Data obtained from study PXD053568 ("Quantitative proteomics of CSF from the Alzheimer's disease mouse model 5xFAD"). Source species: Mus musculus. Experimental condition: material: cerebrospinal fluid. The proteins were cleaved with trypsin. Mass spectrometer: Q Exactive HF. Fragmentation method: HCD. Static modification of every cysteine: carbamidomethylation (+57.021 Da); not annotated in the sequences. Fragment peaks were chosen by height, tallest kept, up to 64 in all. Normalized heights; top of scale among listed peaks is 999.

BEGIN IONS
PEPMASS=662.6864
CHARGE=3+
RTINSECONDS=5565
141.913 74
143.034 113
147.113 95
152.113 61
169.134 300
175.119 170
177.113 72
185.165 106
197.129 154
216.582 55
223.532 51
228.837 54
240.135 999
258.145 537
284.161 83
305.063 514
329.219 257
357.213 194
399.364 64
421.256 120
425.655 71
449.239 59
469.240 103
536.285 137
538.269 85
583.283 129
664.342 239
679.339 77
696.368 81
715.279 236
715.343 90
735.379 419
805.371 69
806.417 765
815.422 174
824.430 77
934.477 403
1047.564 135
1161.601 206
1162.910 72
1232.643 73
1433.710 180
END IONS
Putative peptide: GSLVPVSNANLQAAQDFVR
Match probability: 0.99
Alternative assignments: none
Modifications: none; Theoretical neutral mass: 1985.0330 Da; Precursor mass error: +2.2 ppm; Intensity explained: 73%; Backbone bonds with an ion: 13 of 18; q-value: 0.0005; From protein: Inter-alpha-trypsin inhibitor heavy chain H1 (Itih1, Q8K159); Taxon: Mus musculus; Neutral mass: 1985.037 Da; Order not fixed by the main ion series: G1-L3, P5-V6, S7-N8, F17-V18
Assignments:
  175.119 y1
  421.256 y3
  536.285 y4
  664.342 y5
  735.379 y6
  806.417 y7
  934.477 y8
  1047.564 y9
  1161.601 y10
  1232.643 y11
  1433.710 y13
  815.422 y15++
  258.145 b3
  357.213 b4
  240.135 b3-H2O
  329.219 a4
  169.134 internal VP-CO
  197.129 internal VP
  284.161 internal PVS
  469.240 internal PVSNA
  583.283 internal PVSNAN